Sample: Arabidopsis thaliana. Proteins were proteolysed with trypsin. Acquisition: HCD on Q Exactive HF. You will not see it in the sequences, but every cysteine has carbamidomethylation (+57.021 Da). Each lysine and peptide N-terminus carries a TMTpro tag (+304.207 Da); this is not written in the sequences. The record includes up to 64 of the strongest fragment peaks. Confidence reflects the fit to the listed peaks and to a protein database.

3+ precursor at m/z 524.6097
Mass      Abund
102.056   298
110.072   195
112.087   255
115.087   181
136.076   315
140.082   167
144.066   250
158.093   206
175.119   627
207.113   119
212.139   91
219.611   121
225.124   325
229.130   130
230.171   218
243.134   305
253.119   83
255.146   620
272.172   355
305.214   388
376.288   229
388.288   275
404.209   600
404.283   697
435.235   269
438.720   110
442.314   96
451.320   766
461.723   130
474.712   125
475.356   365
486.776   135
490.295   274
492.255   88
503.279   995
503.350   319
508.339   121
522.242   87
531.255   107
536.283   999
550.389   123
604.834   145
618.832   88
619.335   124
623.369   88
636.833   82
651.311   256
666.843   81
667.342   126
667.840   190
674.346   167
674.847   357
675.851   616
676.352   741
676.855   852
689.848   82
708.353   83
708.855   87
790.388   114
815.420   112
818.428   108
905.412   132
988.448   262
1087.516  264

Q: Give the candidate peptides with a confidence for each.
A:
1) VVM[Oxidation]DRDTYPR - 0.99

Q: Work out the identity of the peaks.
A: 175.12: y1; 272.17: y2; 435.24: y3; 536.28: y4; 651.31: y5; 404.21: y6^2+; 461.72: y7^2+; 404.28: b1; 503.35: b2; 158.09: y1-17; 255.15: y2-17; 790.39: y6-17; 905.41: y7-17; 376.29: a1; 475.36: a2; 503.28: prec-64^3+; 112.09: immonium R-17; 136.08: immonium Y; 305.21: cleaved tag